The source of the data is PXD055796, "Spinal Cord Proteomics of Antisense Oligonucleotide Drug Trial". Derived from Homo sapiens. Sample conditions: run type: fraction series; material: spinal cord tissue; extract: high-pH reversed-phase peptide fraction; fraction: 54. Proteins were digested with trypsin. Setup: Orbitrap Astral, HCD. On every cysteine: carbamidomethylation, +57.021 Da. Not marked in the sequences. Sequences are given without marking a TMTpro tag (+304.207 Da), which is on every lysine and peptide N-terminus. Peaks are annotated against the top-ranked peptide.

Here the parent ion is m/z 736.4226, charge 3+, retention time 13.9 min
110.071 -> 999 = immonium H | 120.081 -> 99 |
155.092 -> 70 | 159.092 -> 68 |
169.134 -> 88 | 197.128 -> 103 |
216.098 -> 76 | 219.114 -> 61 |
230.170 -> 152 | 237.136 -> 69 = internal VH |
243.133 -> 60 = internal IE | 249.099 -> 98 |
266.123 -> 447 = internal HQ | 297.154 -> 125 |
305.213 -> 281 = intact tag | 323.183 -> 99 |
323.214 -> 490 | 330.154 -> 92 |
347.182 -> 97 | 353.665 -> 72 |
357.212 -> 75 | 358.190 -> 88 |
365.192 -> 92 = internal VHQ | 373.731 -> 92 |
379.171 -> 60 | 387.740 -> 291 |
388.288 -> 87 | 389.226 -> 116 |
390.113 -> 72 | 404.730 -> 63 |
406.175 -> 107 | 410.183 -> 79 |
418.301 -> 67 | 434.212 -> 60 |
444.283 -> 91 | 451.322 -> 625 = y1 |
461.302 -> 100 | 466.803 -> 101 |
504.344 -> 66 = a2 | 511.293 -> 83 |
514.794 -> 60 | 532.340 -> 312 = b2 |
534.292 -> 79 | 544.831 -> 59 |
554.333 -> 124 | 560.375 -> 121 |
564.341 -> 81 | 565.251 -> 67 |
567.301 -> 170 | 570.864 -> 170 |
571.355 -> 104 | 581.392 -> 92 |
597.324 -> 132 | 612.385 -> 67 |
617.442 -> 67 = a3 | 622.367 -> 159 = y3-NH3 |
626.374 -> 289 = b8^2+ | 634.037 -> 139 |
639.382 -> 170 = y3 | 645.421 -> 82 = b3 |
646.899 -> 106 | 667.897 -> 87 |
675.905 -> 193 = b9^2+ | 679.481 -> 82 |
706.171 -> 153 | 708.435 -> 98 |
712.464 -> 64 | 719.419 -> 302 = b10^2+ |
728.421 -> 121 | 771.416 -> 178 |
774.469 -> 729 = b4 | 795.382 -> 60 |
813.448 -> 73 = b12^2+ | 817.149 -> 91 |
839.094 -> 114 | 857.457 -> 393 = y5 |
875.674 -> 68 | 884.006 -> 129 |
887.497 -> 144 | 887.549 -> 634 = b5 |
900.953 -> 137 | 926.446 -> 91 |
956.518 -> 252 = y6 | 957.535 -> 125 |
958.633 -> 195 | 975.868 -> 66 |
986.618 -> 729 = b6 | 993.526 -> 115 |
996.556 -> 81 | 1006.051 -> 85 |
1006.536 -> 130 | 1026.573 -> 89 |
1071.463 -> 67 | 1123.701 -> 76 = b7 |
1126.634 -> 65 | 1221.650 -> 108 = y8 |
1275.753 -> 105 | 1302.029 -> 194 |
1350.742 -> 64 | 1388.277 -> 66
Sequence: NIIELVHQVSMGMK (99%)
Modifications: only the fixed ones
Formula: C85[13C]14H169N21[15N]4O26S2
Theoretical neutral mass: 2206.2463 Da
Mass error: -0.2 ppm
Intensity explained: 47%
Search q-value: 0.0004
Protein match: Tyrosine-protein kinase SYK (SYK, P43405)